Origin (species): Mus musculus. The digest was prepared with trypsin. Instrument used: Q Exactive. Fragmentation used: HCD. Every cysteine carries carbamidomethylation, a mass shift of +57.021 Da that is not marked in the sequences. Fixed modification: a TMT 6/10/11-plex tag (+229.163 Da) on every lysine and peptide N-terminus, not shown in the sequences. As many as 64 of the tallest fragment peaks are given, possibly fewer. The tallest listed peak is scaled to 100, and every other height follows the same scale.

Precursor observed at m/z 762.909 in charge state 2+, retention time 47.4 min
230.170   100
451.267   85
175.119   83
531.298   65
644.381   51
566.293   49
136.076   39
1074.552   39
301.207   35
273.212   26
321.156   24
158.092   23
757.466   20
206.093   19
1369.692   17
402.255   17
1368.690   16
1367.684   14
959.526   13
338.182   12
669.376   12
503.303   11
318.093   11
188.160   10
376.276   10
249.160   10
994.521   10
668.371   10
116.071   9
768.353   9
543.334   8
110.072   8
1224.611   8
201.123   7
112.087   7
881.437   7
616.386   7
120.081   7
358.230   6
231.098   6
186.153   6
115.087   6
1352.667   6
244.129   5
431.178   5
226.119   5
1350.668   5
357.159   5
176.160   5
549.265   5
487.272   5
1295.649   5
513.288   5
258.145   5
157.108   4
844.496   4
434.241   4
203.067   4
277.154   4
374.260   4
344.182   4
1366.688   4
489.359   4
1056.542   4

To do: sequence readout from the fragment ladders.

Precursor neutral mass is 1523.803 Da (m/z 762.909, charge state 2+).

With water plus a proton (19.018) as the starting point, the y ladder from the C-terminus reads:
y1 175.119: +156.101 = R
y2 338.182: +163.063 = Y
y3 451.267: +113.085 = L/I
y4 566.293: +115.026 = a gap consistent with D
y6 768.353: +202.060 = a gap that may be A + M, or D + S (this step gives no order)
y7 881.437: +113.084 = L/I
y8 994.521: +113.084 = L/I
y10 1224.611: +230.090 = a gap that may be E + T, or M + V (this step gives no order)
Delta mass, final y ion to intact peptide (MH+): 300.20 = A with the terminal +229.16

b-ion series, N-terminus onward, starting at 1.007 (a proton):
b1 301.207: +300.200 = A with the terminal +229.16
b2 402.255: +101.048 = T
b3 531.298: +129.043 = E
b4 644.381: +113.083 = L/I
b5 757.466: +113.085 = L/I
b6 844.496: +87.030 = S
b7 959.526: +115.030 = D
b8 1074.552: +115.026 = a gap consistent with D
What is left from the last b ion to MH+ less water: 432.25 = an unresolved gap

These singly charged ions give only part of the sequence: ATELLSD<115.026>LYR. L = Leu or Ile.

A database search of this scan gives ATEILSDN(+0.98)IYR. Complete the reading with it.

N(+0.98) accounts for the 115.026 gap (calc. 115.027).
Peptide mass: 1523.803 Da (calculated).

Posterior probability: 99%
Ions assigned: 112.087 immonium R-NH3, 136.076 immonium Y, 157.108 y_1-H2O, 158.092 y_1-NH3, 175.119 y_1, 201.123 LS internal, 203.067 SD internal, 230.170 intact tag, 231.098 TE internal, 249.160 IY-CO internal, 273.212 a_1, 277.154 IY internal, 301.207 b_1, 318.093 SDN(+0.98) internal, 321.156 y_2-NH3, 338.182 y_2, 344.182 TEI internal, 374.260 a_2, 402.255 b_2, 431.178 LSDN(+0.98) internal, 434.241 y_3-NH3, 451.267 y_3, 503.303 a_3, 513.288 b_3-H2O, 531.298 b_3, 549.265 y_4-NH3, 566.293 y_4, 616.386 a_4, 644.381 b_4, 757.466 b_5, 768.353 y_6, 844.496 b_6, 881.437 y_7, 959.526 b_7, 994.521 y_8, 1056.542 b_8-H2O, 1074.552 b_8, 1224.611 y_10